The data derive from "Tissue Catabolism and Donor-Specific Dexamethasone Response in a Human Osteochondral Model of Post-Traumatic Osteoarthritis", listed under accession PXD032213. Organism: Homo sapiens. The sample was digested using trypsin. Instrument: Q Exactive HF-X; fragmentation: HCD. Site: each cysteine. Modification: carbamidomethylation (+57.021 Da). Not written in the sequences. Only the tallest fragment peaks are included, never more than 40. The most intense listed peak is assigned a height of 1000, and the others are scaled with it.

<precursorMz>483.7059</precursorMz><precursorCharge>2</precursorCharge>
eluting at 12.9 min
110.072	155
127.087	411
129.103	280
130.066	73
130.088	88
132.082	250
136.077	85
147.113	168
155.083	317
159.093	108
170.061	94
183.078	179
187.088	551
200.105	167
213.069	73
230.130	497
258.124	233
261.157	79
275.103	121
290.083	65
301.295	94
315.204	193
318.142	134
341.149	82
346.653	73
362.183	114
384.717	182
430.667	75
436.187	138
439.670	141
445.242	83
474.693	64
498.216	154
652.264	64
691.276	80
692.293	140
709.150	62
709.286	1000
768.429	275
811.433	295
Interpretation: AWGSECEK [confident]
PTMs: only the fixed ones
Molecular formula: C40H59N11O15S
Theoretical neutral mass: 965.3913 Da
Precursor mass error: +6.2 ppm
Explained intensity: 38%
Cleavages seen: 4 of 7
Protein match: Latent-transforming growth factor beta-binding protein 2 (LTBP2, Q14767)
Location: 704-711
Taxon: Homo sapiens
Stretches of unproven order: A1-W2, S4-E5, C6-E7
Fragment ions:
mz,ion
129.103,y1-H2O
130.088,y1-NH3
147.113,y1
159.093,W immonium
230.130,a2
258.124,b2
436.187,y3
439.670,y7-NH3++
652.264,y5
691.276,y6-H2O
709.286,y6